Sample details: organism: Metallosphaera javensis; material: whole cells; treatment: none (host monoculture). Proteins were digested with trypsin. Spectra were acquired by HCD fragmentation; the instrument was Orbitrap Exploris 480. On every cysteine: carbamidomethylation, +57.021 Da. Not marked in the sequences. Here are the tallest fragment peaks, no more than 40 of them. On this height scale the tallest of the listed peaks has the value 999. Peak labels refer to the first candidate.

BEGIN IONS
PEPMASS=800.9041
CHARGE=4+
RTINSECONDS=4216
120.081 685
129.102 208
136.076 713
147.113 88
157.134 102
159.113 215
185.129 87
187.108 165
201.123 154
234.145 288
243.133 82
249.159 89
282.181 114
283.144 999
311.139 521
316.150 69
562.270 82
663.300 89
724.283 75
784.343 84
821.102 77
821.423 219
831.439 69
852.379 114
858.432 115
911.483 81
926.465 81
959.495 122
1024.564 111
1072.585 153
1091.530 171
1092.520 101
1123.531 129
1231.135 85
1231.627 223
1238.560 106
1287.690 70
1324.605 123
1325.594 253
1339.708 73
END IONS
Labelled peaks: a2 = 283.14, imm Y = 136.08, imm F = 120.08, b2 = 311.14, y2 = 234.15, y12 = 1325.59, y22(2+) = 1231.63, y22(3+) = 821.42, internal SV-CO = 159.11, y1-H2O = 129.10, internal SV = 187.11, internal IS = 201.12, y10 = 1123.53, y7 = 852.38, y11 = 1238.56, y12(2+) = 663.30, y1 = 147.11, internal IE = 243.13, y10(2+) = 562.27, y25(3+) = 926.47, y6 = 724.28, internal SVE = 316.15
Plausible peptides:
  FYISVEPLNDKTIELISN[Deamidated]GTIKEDMDSK 0.90
Molecular formula: C141H226N32O50S | Calculated mass: 3199.5846 Da | Backbone bonds with an ion: 10 of 27 | Observed mass: 3199.587 Da